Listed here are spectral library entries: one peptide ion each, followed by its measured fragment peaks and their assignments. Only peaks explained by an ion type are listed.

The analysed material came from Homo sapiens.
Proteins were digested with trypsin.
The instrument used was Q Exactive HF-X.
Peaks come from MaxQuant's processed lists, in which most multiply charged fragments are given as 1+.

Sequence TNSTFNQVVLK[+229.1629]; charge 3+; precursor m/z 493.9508
peak(101.07, 15) [Q immonium] peak(120.08, 78) [F immonium] peak(216.10, 21) [b2] peak(230.17, 95) [cleaved tag] peak(243.11, 10) [internal NQ]
peak(262.12, 8) [internal FN] peak(285.12, 9) [b3-H2O] peak(376.28, 100) [y1] peak(386.17, 18) [b4-H2O] peak(404.18, 7) [b4]
peak(489.36, 94) [y2] peak(588.43, 60) [y3] peak(687.50, 7) [y4]
Estimated confidence: 99%

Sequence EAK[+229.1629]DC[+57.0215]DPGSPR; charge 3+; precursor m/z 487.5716
peak(102.06, 5) [a1] peak(112.09, 4) [R-NH3 immonium] peak(133.04, 9) [C(cam) immonium] peak(155.08, 18) [internal PG] peak(173.09, 10) [a2]
peak(175.12, 18) [y1] peak(183.08, 9) [b2-H2O] peak(230.17, 38) [cleaved tag] peak(255.15, 15) [y2-NH3] peak(272.17, 7) [y2]
peak(276.07, 4) [internal DC[+57.0215]] peak(359.20, 3) [y3] peak(416.23, 19) [y4] peak(473.29, 4) [internal K[+229.1629]D] peak(513.28, 100) [y5]
peak(540.34, 23) [b3-H2O] peak(558.35, 3) [b3] peak(655.36, 14) [b4-H2O] peak(673.37, 4) [b4] peak(748.35, 8) [internal K[+229.1629]DC[+57.0215]D]
Estimated confidence: 99%

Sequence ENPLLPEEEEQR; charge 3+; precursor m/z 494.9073
peak(102.06, 63) [a1] peak(158.09, 20) [y1-NH3] peak(175.12, 100) [y1] peak(183.15, 82) [internal PL-CO] peak(199.11, 32) [internal PE-CO]
peak(211.14, 73) [internal PL] peak(226.08, 33) [b2-H2O] peak(227.10, 36) [internal PE] peak(244.09, 76) [b2] peak(286.15, 26) [y2-NH3]
peak(303.18, 74) [y2] peak(323.14, 41) [b3-H2O] peak(341.15, 38) [b3] peak(426.24, 22) [a4] peak(432.22, 30) [y3]
peak(454.23, 21) [b4] peak(561.26, 45) [y4] peak(690.31, 52) [y5] peak(801.34, 26) [y6-H2O] peak(819.35, 37) [y6]
peak(916.40, 34) [y7]
Estimated confidence: 99%